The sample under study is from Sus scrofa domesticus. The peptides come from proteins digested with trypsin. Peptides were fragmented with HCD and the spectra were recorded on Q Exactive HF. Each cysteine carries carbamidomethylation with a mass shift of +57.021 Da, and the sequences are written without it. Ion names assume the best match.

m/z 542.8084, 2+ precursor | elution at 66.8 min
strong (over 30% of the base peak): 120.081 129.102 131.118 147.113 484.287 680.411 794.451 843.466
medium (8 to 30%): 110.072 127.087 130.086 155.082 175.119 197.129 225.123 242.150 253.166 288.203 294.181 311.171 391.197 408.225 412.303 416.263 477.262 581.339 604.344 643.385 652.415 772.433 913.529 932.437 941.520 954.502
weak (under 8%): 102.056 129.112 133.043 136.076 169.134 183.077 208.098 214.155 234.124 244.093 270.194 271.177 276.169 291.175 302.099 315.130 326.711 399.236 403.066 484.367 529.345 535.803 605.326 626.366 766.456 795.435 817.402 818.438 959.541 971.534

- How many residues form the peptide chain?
  9 residues in total.

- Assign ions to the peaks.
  [(175.119, "y1"), (288.203, "y2"), (416.263, "y3"), (529.345, "y4"), (643.385, "y5"), (772.433, "y6"), (843.466, "y7"), (971.534, "y8"), (242.150, "b2"), (270.194, "y2-H2O"), (271.177, "y2-NH3"), (399.236, "y3-NH3"), (626.366, "y5-NH3"), (954.502, "y8-NH3"), (477.262, "y8-H2O++"), (225.123, "b2-NH3"), (214.155, "a2"), (315.130, "internal AEN"), (102.056, "immonium E"), (129.112, "immonium R")]

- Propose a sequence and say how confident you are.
  1. LQAENLQIR, probability 0.99